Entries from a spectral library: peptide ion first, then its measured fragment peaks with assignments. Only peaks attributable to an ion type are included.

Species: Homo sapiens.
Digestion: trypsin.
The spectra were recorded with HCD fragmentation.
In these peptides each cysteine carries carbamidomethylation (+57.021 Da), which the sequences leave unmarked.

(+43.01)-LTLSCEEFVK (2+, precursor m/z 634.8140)
<pre>
120.081 / 28 immonium F
129.102 / 100 a1
130.086 / 25 y1-NH3
147.113 / 45 y1
157.097 / 50 b1
187.144 / 32 TL-CO internal
197.129 / 18 TL-H2O internal
215.139 / 27 TL internal
240.134 / 51 b2-H2O
246.181 / 14 y2
248.070 / 15 SC internal
258.145 / 27 b2
259.092 / 12 EE internal
277.118 / 8 EF internal
353.219 / 12 b3-H2O
377.111 / 16 SCE internal
393.250 / 18 y3
406.161 / 10 EEF internal
419.123 / 20 CEE internal
506.155 / 22 SCEE internal
522.293 / 10 y4
651.335 / 10 y5
811.366 / 17 y6
898.397 / 55 y7
1011.482 / 11 y8
1112.531 / 11 y9
</pre>
Probability correct: 99%

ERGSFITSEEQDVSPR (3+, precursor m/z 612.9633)
<pre>
102.055 / 35 a1
120.081 / 18 immonium F
171.077 / 18 TS-H2O internal
175.119 / 29 y1
189.087 / 22 TS internal
217.082 / 30 SE internal
255.145 / 11 y2-NH3
272.172 / 51 y2
342.177 / 24 y3-NH3
359.204 / 100 y3
387.201 / 13 b7-H2O^2
396.205 / 20 b7^2
430.718 / 11 b8-H2O^2
458.272 / 74 y4
573.300 / 81 y5
577.272 / 59 b5
662.362 / 27 a6
684.330 / 18 y6-NH3
690.359 / 93 b6
701.359 / 70 y6
773.397 / 19 b7-H2O
791.405 / 42 b7
830.401 / 61 y7
860.424 / 18 b8-H2O
878.436 / 21 b8
959.448 / 23 y8
979.481 / 11 a9
1007.481 / 34 b9
1046.477 / 32 y9
1147.520 / 14 y10
</pre>
Probability correct: 99%

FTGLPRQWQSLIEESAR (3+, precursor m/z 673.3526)
<pre>
120.081 / 38 immonium F
159.092 / 5 immonium W
175.119 / 6 y1
221.129 / 29 a2
231.112 / 8 b2-H2O
249.123 / 18 b2
288.134 / 26 b3-H2O
306.145 / 13 b3
333.188 / 9 y3
391.234 / 18 a4
419.228 / 6 b4
462.230 / 14 y4
557.793 / 3 b9^2
591.274 / 35 y5
664.836 / 4 y11-H2O^2
696.355 / 6 PRQWQ internal
704.358 / 42 y6
783.394 / 6 PRQWQS internal
791.407 / 4 y13-H2O^2
791.910 / 9 y13-NH3^2
800.417 / 100 y13^2
817.441 / 12 y7
856.957 / 4 y14^2
876.463 / 3 y15-H2O^2
876.961 / 9 y15-NH3^2
885.469 / 89 y15^2
904.473 / 31 y8
926.991 / 3 y16-H2O^2
927.485 / 4 y16-NH3^2
935.993 / 26 y16^2
986.524 / 4 b8
1032.533 / 5 y9
1201.602 / 4 b10
</pre>
Probability correct: 99%